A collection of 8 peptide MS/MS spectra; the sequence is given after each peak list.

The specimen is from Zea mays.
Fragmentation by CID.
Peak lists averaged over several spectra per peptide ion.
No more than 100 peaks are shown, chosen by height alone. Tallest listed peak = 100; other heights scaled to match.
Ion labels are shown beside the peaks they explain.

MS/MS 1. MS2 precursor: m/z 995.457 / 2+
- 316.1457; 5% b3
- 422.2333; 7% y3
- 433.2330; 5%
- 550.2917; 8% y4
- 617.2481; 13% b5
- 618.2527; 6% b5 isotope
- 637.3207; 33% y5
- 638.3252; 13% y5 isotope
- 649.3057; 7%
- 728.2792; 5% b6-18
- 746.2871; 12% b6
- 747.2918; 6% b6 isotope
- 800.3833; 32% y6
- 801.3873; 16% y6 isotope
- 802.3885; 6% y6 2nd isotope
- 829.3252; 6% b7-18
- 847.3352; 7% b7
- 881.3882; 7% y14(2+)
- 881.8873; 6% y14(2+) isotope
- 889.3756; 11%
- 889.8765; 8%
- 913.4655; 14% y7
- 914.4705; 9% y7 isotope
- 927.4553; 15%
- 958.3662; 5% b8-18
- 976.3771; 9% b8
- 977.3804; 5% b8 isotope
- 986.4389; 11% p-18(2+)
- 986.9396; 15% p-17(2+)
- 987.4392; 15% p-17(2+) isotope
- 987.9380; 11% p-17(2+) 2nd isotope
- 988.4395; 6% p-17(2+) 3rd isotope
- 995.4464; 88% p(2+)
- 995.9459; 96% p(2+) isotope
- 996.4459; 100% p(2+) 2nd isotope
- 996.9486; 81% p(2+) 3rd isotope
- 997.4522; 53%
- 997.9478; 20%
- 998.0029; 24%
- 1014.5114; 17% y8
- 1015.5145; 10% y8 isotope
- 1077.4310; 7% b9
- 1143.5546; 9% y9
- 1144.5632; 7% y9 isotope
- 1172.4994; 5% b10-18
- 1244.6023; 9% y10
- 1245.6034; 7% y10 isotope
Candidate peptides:
- LDSWDETETLYSQFQK 99%

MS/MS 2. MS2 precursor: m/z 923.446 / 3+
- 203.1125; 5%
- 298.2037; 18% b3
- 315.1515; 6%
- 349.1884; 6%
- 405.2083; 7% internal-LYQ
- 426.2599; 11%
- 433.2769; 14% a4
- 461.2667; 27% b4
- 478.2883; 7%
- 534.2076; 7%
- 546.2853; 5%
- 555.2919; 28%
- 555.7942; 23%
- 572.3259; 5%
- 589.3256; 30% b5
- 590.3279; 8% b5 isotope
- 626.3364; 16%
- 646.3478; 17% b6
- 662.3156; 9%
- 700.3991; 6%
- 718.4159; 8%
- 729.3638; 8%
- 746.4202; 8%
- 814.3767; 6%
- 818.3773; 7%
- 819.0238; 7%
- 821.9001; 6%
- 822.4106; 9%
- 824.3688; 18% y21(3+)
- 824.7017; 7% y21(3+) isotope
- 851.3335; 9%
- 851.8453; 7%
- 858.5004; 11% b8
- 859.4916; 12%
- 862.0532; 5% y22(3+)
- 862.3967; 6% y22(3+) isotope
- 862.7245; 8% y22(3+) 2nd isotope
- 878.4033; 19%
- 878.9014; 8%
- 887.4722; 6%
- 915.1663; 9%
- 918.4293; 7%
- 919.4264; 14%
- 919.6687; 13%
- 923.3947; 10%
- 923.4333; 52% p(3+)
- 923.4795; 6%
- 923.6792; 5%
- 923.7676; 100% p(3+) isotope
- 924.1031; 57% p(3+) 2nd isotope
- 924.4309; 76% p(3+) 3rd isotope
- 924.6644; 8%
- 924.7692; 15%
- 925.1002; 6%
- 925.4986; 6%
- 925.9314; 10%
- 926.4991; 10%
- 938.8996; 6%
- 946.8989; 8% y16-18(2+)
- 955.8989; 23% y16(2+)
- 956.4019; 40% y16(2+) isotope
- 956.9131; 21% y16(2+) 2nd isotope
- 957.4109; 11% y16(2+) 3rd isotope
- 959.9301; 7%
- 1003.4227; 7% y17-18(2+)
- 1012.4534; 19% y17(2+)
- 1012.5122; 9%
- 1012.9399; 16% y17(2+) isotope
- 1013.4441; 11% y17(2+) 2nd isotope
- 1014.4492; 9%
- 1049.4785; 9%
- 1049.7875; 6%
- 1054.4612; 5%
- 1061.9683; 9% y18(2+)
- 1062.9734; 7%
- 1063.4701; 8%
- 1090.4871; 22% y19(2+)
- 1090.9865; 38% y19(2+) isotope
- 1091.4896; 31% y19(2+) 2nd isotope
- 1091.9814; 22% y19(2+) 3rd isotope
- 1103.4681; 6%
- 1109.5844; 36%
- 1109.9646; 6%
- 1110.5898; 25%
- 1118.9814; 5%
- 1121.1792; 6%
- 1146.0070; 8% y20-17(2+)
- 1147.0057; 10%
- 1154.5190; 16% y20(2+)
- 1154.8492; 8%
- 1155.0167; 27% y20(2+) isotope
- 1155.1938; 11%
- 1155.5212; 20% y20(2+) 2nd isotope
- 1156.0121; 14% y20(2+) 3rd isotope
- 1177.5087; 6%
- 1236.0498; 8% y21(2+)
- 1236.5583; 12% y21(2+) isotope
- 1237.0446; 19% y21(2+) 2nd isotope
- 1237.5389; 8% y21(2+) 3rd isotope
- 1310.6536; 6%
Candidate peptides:
- LALYQGVIPIHMQ[Deamidated]FSDDAEETFSR 90%

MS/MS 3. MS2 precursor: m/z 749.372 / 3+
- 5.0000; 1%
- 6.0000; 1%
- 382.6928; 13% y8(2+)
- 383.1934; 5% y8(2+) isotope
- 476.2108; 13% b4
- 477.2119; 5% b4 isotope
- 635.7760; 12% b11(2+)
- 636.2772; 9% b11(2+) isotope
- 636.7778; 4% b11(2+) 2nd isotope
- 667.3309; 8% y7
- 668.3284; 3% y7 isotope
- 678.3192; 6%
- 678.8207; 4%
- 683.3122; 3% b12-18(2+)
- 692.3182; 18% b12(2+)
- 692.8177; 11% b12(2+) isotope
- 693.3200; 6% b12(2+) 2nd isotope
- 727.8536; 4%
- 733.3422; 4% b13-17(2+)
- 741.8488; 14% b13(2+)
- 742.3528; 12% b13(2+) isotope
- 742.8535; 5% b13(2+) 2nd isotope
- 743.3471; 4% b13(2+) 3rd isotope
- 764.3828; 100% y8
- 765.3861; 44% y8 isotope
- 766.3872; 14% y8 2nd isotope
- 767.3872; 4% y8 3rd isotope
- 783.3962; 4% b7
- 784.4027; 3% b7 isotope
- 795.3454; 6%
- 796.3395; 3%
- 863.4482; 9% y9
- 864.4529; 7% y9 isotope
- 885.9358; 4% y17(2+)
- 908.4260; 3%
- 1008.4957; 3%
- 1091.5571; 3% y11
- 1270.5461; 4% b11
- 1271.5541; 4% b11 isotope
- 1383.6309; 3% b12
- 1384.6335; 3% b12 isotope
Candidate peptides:
- KSEMPPLNEEDLVPGASFTGK 90%

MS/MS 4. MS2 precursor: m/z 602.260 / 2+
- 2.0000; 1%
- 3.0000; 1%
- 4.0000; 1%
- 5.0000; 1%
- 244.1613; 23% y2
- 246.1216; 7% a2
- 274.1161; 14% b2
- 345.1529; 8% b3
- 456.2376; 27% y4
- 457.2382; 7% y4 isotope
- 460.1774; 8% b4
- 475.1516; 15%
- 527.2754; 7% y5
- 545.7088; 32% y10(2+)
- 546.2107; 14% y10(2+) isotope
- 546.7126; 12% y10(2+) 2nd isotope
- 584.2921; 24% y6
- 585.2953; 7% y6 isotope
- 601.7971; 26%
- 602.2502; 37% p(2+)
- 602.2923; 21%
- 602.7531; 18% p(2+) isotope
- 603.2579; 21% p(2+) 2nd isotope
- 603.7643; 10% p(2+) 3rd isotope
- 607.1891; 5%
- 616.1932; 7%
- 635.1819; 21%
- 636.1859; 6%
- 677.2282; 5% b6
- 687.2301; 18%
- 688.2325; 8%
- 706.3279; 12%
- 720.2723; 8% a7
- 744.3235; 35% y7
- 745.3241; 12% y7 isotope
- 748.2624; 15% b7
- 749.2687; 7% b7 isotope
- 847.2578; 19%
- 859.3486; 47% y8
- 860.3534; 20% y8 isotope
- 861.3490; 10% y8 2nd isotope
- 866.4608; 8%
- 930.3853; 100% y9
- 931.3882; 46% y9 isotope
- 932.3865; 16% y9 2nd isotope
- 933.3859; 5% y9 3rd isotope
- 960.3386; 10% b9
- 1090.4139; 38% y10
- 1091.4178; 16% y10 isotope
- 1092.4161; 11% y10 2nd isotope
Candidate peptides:
- IC[Carbamidomethyl]ADC[Carbamidomethyl]GAPDPK 99%

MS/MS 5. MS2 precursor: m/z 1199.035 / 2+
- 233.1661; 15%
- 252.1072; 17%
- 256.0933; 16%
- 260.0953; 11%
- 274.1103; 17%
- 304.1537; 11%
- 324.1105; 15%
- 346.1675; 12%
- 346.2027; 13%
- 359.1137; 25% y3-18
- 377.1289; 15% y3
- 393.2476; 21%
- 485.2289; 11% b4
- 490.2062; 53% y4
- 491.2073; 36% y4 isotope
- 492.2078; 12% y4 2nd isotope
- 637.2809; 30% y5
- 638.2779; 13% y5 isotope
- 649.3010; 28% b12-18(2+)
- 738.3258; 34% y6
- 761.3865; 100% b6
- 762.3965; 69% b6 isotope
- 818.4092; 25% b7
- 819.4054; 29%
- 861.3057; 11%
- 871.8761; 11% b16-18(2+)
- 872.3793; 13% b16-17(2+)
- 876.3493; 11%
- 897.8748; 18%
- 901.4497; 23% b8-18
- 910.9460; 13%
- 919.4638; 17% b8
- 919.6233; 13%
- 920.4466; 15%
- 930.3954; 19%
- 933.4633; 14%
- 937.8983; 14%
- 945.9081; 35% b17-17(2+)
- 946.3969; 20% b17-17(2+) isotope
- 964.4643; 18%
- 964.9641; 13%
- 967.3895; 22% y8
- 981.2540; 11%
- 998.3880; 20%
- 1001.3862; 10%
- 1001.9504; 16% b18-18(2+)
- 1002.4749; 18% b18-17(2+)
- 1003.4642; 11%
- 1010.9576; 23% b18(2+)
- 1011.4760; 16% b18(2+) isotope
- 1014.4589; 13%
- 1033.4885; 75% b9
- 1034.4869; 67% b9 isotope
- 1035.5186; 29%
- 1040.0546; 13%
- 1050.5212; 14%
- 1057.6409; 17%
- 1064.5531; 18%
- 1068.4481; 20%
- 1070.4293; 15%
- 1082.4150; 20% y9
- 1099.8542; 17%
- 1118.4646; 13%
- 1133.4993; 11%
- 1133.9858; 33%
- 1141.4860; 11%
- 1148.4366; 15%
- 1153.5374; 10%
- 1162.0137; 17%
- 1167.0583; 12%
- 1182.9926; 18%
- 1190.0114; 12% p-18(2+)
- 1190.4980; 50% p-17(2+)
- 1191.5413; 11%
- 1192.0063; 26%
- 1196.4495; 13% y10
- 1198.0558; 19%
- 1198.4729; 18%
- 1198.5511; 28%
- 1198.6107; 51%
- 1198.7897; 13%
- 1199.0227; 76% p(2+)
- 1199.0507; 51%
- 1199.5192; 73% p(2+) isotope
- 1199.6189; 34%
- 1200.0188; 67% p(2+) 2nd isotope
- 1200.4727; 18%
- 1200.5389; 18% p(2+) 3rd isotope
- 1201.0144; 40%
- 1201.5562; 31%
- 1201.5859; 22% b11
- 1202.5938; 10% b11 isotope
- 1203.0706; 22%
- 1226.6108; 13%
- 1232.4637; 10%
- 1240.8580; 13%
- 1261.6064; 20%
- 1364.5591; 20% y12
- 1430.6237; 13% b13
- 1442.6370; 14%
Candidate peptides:
- HLFSYIGTNPANDDNTFIEDN 99%

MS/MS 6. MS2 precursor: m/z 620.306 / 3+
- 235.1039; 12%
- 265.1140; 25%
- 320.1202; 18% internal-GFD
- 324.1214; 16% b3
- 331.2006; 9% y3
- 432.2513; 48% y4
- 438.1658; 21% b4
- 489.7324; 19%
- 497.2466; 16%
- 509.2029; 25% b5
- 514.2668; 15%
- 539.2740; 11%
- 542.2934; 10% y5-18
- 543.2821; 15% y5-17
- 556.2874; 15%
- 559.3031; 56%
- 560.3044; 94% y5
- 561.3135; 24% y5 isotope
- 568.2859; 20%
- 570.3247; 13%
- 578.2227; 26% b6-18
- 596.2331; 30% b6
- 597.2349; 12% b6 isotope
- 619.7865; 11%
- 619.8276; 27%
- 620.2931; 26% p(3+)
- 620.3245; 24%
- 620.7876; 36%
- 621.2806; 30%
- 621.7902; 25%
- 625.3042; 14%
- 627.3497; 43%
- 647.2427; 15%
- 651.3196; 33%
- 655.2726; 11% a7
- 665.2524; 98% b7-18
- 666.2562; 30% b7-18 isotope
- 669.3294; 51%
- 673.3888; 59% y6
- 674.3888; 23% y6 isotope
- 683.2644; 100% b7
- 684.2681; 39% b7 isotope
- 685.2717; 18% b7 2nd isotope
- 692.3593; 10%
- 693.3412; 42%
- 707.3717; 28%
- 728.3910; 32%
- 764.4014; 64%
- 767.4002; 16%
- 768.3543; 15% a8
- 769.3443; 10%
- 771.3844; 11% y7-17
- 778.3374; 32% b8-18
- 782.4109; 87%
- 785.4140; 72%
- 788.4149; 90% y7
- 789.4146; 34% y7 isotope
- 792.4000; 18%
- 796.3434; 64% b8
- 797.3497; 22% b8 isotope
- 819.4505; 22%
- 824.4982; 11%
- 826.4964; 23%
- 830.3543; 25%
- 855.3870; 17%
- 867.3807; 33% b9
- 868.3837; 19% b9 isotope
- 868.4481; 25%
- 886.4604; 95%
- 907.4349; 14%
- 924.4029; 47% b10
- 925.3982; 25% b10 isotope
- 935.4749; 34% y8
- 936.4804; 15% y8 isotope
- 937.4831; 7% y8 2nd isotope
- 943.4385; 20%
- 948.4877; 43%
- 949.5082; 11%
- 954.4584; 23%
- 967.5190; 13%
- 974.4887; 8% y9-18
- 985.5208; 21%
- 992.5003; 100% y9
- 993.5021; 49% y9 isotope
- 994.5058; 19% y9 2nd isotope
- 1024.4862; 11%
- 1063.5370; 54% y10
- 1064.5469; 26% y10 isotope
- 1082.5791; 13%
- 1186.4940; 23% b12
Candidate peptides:
- HGENASSLAGFDIQTVGR 99%

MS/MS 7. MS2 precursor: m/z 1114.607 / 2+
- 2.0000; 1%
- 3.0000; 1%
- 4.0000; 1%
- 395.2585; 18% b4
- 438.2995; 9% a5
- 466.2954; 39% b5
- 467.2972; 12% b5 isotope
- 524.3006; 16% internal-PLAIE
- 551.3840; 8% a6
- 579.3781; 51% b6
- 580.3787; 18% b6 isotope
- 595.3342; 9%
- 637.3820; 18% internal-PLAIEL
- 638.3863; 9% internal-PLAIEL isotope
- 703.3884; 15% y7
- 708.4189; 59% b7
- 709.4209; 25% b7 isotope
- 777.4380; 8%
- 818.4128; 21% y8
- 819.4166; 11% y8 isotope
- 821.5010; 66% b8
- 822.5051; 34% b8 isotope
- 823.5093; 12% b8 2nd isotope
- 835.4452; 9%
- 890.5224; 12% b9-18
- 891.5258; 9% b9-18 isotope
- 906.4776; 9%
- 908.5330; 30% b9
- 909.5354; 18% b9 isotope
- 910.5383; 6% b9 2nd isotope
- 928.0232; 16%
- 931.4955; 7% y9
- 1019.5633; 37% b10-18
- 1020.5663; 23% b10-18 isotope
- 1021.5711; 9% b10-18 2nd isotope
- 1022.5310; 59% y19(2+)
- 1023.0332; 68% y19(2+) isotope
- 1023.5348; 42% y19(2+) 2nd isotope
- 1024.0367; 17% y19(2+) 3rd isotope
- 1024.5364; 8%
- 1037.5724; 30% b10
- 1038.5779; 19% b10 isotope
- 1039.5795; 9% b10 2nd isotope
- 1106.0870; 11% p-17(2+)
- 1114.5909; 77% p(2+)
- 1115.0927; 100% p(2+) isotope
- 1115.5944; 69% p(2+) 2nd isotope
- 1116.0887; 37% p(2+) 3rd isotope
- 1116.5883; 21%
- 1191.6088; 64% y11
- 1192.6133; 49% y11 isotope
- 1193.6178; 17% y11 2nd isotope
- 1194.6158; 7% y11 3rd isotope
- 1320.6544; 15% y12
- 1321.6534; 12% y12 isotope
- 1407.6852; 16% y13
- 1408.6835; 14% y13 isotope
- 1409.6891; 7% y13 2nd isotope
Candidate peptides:
- LAPLAIELSEPYIDGDLTVAK 99%

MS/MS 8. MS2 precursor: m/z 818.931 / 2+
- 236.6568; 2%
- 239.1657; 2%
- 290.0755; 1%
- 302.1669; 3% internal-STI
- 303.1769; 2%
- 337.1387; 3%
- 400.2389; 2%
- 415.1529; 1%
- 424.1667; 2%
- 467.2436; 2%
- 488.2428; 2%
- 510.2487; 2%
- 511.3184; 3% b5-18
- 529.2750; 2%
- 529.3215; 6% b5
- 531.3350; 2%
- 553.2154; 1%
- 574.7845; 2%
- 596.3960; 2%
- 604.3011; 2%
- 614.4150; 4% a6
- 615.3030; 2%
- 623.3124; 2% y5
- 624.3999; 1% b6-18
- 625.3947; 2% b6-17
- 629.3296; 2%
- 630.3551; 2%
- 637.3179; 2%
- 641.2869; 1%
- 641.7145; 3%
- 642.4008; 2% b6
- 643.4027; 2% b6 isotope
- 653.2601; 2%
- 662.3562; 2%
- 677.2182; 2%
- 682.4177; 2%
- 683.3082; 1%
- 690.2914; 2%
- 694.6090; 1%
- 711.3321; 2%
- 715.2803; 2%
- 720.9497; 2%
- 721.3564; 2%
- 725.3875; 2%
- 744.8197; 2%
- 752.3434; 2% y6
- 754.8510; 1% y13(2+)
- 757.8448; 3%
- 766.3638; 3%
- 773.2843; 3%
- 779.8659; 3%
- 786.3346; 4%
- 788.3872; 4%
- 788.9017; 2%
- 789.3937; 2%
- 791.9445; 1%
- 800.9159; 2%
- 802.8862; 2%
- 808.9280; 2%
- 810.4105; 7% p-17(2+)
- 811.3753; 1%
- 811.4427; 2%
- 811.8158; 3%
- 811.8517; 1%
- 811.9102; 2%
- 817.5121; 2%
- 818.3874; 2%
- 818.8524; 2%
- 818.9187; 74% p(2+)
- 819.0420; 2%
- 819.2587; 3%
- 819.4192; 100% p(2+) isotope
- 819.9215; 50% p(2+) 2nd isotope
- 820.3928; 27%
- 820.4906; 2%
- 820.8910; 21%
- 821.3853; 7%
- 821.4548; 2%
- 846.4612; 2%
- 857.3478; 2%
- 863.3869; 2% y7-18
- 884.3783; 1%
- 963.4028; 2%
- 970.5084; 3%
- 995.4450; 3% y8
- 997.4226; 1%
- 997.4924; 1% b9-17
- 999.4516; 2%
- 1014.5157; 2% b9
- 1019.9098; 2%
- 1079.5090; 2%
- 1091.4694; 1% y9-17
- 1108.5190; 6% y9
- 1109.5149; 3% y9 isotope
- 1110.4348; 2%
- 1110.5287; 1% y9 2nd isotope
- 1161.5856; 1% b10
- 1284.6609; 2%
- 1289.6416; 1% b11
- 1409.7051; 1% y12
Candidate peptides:
- KVSTILNEEFQNSK 99%